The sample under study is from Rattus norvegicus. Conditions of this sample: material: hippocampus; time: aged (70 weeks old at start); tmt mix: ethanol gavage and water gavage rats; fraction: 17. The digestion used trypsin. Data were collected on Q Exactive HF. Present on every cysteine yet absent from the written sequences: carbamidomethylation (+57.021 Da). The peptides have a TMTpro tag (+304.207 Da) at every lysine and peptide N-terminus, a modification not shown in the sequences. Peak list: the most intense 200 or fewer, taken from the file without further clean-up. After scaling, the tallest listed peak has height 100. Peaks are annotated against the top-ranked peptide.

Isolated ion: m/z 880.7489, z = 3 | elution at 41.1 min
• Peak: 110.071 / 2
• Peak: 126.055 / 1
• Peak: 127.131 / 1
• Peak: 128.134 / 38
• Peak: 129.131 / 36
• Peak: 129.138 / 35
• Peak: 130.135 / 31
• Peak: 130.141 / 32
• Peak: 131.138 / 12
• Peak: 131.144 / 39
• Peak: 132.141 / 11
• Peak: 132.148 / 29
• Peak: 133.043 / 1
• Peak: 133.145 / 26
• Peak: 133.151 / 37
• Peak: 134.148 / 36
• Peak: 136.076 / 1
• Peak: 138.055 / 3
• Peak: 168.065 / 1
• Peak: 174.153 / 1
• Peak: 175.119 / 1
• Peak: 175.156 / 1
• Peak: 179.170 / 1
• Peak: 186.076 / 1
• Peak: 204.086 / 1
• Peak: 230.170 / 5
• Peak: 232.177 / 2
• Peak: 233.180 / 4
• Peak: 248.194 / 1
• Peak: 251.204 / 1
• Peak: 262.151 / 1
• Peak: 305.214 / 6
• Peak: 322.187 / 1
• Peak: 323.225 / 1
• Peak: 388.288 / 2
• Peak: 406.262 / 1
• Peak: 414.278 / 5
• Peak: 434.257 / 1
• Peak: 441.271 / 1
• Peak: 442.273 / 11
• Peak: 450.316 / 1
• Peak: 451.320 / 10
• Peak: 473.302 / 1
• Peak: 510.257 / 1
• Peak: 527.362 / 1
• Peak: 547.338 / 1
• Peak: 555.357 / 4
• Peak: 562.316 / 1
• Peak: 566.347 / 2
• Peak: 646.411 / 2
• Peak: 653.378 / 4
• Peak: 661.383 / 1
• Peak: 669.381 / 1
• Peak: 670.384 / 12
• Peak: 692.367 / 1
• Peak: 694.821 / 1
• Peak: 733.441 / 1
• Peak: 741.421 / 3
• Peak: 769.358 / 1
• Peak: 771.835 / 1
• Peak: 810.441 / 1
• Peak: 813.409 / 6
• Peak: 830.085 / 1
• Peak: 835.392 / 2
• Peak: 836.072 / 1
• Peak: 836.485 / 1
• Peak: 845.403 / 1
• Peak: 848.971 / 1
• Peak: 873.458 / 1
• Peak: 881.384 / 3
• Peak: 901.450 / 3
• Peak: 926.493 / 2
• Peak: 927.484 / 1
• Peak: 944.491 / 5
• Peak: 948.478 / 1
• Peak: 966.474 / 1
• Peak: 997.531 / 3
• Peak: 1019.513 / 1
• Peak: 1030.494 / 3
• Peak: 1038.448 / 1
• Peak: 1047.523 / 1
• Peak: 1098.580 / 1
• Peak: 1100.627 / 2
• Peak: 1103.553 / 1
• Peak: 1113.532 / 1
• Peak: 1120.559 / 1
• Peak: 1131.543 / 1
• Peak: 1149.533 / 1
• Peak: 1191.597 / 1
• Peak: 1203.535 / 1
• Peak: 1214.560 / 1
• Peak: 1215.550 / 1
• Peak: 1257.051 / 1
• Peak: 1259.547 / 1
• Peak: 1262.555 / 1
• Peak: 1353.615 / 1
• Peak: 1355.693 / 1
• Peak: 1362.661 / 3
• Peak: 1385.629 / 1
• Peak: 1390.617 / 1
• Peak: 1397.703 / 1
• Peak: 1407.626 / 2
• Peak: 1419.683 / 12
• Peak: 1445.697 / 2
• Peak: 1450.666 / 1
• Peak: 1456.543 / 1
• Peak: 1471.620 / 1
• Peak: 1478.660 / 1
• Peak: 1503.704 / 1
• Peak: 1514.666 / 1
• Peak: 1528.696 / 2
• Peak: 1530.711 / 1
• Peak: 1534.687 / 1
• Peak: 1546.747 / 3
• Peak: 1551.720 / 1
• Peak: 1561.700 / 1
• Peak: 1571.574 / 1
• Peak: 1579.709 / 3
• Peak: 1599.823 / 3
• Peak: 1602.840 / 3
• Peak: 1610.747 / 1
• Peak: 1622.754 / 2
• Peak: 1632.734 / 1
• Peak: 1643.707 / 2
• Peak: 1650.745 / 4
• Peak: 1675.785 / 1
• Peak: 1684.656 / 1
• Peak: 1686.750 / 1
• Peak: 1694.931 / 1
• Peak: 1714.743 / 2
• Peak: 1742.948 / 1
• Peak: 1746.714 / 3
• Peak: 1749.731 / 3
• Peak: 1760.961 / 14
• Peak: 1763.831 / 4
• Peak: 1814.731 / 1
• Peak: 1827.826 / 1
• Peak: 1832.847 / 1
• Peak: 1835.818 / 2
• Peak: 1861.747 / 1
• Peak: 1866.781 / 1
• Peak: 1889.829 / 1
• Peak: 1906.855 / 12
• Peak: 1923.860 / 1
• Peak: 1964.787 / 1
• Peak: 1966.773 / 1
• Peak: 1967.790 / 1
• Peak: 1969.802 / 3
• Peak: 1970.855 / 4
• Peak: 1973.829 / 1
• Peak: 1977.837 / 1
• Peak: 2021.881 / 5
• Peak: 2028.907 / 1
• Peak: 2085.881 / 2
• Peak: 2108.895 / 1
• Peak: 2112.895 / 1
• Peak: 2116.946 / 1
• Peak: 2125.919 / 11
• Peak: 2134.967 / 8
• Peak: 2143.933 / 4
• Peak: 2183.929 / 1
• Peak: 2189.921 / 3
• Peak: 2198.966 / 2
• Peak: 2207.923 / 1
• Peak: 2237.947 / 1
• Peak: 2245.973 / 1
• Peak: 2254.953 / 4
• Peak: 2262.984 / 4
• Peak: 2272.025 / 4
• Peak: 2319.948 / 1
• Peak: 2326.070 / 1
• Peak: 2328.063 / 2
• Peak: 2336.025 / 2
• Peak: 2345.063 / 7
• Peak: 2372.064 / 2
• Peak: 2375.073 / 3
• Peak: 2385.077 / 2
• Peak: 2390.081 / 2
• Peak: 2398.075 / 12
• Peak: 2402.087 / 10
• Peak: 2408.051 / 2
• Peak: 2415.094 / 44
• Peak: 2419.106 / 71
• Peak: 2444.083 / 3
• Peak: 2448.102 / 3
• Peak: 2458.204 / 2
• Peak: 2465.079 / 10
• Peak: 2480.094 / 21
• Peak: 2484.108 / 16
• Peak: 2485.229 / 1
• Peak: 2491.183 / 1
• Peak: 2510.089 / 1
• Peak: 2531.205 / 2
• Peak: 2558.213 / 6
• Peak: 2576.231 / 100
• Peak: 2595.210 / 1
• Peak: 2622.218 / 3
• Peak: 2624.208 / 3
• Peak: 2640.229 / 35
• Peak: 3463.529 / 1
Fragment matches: -
Candidate: none found
Observed mass: 2639.225 Da